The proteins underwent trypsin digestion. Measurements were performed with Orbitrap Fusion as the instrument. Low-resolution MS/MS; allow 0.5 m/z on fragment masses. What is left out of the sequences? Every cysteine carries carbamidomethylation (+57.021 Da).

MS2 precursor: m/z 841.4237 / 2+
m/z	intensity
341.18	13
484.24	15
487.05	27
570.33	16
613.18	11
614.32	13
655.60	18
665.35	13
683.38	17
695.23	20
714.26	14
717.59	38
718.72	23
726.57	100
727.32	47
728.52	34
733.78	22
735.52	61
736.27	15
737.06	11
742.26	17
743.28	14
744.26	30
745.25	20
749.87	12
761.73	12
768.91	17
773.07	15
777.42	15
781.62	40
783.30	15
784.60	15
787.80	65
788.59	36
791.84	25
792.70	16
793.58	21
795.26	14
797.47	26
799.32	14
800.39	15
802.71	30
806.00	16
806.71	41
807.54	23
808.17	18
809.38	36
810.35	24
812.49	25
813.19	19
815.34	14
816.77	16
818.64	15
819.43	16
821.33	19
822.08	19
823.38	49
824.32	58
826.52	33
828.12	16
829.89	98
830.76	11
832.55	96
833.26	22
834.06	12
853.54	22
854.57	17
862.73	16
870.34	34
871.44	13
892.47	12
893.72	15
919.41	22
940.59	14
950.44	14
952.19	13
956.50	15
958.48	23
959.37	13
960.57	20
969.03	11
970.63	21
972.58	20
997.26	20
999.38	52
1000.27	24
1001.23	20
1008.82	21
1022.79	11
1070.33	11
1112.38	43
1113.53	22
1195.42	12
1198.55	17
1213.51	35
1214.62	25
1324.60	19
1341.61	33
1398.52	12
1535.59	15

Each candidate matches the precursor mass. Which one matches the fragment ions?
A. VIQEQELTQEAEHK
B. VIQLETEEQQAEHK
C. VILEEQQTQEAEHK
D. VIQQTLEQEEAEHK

It is D, VIQQTLEQEEAEHK. b and y ions matched to peaks: 10 for A, 11 for B, 9 for C and 18 for D.

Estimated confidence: 0.99
Labelled peaks:
b3	341.18
y4	484.24
b5	570.33
y5	613.18
b6-18	665.35
b6	683.38
y12^2+	735.52
y6	742.26
y13^2+	791.84
b7	812.49
precursor-18^2+	832.55
y7	870.34
y7 iso1	871.44
b8	940.59
y8	999.38
y8 iso1	1000.27
y9	1112.38
y9 iso1	1113.53
b10	1198.55
y10	1213.51
y10 iso1	1214.62
y11-17	1324.60
y11	1341.61
b13	1535.59